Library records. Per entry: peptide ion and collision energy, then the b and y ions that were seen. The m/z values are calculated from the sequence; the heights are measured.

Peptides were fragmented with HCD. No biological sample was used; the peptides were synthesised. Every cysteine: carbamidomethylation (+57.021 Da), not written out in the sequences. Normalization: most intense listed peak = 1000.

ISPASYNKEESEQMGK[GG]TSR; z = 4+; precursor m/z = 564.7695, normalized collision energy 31
"175.119","40" (y1); "201.123","480" (b2); "262.151","110" (y2); "303.172","70" (y4++); "331.683","130" (y5++);
"363.199","350" (y3); "397.203","160" (y6++); "461.232","70" (y7++); "508.575","30" (y12+++); "546.590","30" (y13+++);
"569.269","60" (y9++); "600.944","30" (y14+++); "605.337","180" (y4); "629.955","190" (y15+++); "633.791","60" (y10++);
"653.634","150" (y16+++); "662.358","990" (y5); "685.985","1000" (y17+++); "714.996","170" (y18+++); "762.360","110" (y12++);
"793.398","560" (y6); "819.381","140" (y13++); "900.913","130" (y14++); "921.457","210" (y7); "944.429","530" (y15++);
"979.947","340" (y16++); "1050.500","50" (y8); "1137.532","50" (y9); "1266.574","40" (y10)

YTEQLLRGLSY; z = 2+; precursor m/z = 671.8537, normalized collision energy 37
"182.081","680" (y1); "265.118","350" (b2); "269.113","570" (y2); "394.161","60" (b3); "522.219","60" (b4);
"595.320","400" (y5); "635.304","30" (b5); "708.404","760" (y6); "821.488","840" (y7); "904.489","100" (b7);
"949.547","820" (y8); "961.510","200" (b8); "1074.594","90" (b9); "1078.589","1000" (y9); "1161.626","70" (b10);
"1179.637","450" (y10)

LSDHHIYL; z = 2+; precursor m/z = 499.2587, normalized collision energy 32
"132.102","110" (y1); "201.123","60" (b2); "295.165","400" (y2); "295.638","70" (b5++); "352.180","110" (b6++);
"433.711","100" (b7++); "442.717","70" (y7++); "453.209","100" (b4); "545.308","60" (y4); "590.268","1000" (b5);
"682.367","60" (y5); "703.352","400" (b6); "797.394","30" (y6); "866.416","60" (b7); "884.426","110" (y7)

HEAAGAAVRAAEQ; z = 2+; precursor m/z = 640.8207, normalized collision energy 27
"147.076","70" (y1); "267.109","1000" (b2); "276.119","20" (y2); "338.146","210" (b3); "409.183","190" (b4);
"432.228","10" (b9++); "466.204","50" (b5); "467.746","10" (b10++); "503.265","40" (b11++); "537.242","60" (b6);
"567.786","190" (b12++); "572.291","10" (y12++); "574.294","50" (y5); "608.279","40" (b7); "673.363","60" (y6);
"707.347","30" (b8); "744.400","90" (y7); "815.437","50" (y8); "872.458","200" (y9); "943.496","210" (y10);
"1005.522","20" (b11); "1014.533","660" (y11); "1134.565","30" (b12); "1143.575","220" (y12)

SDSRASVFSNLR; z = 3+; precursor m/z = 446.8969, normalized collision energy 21
"175.119","20" (y1); "203.066","90" (b2); "245.143","50" (y4++); "288.203","40" (y2); "302.638","100" (b6++);
"318.677","520" (y5++); "352.172","90" (b7++); "368.211","30" (y6++); "402.246","200" (y3); "425.706","40" (b8++);
"446.199","20" (b4); "469.222","20" (b9++); "489.278","1000" (y4); "517.237","30" (b5); "525.296","20" (y9++);
"568.812","540" (y10++); "604.269","350" (b6); "626.326","150" (y11++); "636.346","880" (y5); "703.337","860" (b7);
"735.415","50" (y6); "850.405","80" (b8)

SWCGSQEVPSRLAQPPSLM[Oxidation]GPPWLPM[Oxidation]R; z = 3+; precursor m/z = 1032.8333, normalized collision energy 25
"175.119","10" (y1); "274.119","50" (b2); "419.207","80" (y3); "434.149","30" (b3); "456.742","20" (y7++);
"532.291","30" (y4); "707.354","10" (y12++); "729.843","10" (b13++); "755.881","550" (y13++); "793.873","60" (b14++);
"815.423","10" (y6); "819.910","10" (y14++); "835.304","20" (b7); "842.399","20" (b15++); "912.476","30" (y7);
"934.372","40" (b8); "969.497","50" (y8); "1033.537","1000" (y18++); "1064.501","20" (b19++); "1082.064","210" (y19++);
"1116.533","20" (y9); "1131.598","50" (y20++); "1196.119","40" (y21++); "1260.149","20" (y22++); "1303.665","10" (y23++);
"1332.175","60" (y24++); "1339.646","10" (b24++); "1412.191","30" (y25++); "1413.702","40" (y12); "1458.679","20" (b13);
"1510.755","70" (y13); "1586.738","170" (b14)

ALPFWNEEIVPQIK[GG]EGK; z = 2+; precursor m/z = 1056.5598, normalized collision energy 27
"204.134","30" (y2); "282.181","40" (b3); "333.177","30" (y3); "429.250","20" (b4); "575.315","130" (y4);
"615.329","50" (b5); "688.399","50" (y5); "729.372","30" (b6); "816.457","20" (y6); "842.439","50" (y13++);
"858.414","40" (b7); "913.510","1000" (y7); "964.499","730" (y15++); "1012.579","320" (y8); "1021.041","20" (y16++);
"1100.541","90" (b9); "1125.663","160" (y9); "1199.609","100" (b10); "1254.705","140" (y10); "1383.748","120" (y11);
"1497.791","170" (y12); "1683.870","40" (y13)

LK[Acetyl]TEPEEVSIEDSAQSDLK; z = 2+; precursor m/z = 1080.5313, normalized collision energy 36
"147.113","80" (y1); "260.197","200" (y2); "284.197","1000" (b2); "375.224","40" (y3); "385.245","430" (b3);
"462.256","230" (y4); "514.287","30" (b4); "590.314","140" (y5); "661.352","150" (y6); "748.384","340" (y7);
"863.411","210" (y8); "992.453","290" (y9); "1105.537","100" (y10); "1192.569","440" (y11); "1291.638","140" (y12);
"1420.680","30" (y13); "1646.776","210" (y15)

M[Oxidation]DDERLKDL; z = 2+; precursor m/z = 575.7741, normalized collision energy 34
"132.102","320" (y1); "247.129","590" (y2); "263.070","390" (b2); "375.224","340" (y3); "378.097","140" (b3);
"387.229","180" (y6++); "444.743","120" (y7++); "452.713","250" (b7++); "488.308","80" (y4); "510.227","750" (b8++);
"644.409","200" (y5); "663.240","280" (b5); "773.452","390" (y6); "776.324","250" (b6); "888.479","1000" (y7);
"904.419","270" (b7); "1019.446","50" (b8)

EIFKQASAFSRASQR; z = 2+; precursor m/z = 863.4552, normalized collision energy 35
"175.119","1000" (y1); "243.134","800" (b2); "390.210","400" (y3); "461.247","400" (y4); "646.356","200" (b5);
"668.854","400" (b12++); "742.392","800" (y13++); "798.934","600" (y14++); "1080.554","200" (y10)

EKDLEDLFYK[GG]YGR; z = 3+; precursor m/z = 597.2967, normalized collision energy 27
"175.119","50" (y1); "232.140","190" (y2); "258.145","20" (b2); "319.174","110" (y4++); "373.172","30" (b3);
"395.204","640" (y3); "400.706","540" (y5++); "422.208","30" (b7++); "474.240","320" (y6++); "486.256","20" (b4);
"495.743","20" (b8++); "530.782","110" (y7++); "588.296","100" (y8++); "615.298","50" (b5); "637.342","700" (y4);
"652.817","50" (y9++); "698.343","40" (b10++); "709.359","20" (y10++); "730.325","280" (b6); "766.873","110" (y11++);
"800.405","1000" (y5); "808.386","30" (b12++); "830.920","20" (y12++); "843.409","330" (b7); "947.473","340" (y6);
"990.478","210" (b8); "1060.557","20" (y7); "1153.541","50" (b9); "1175.584","30" (y8)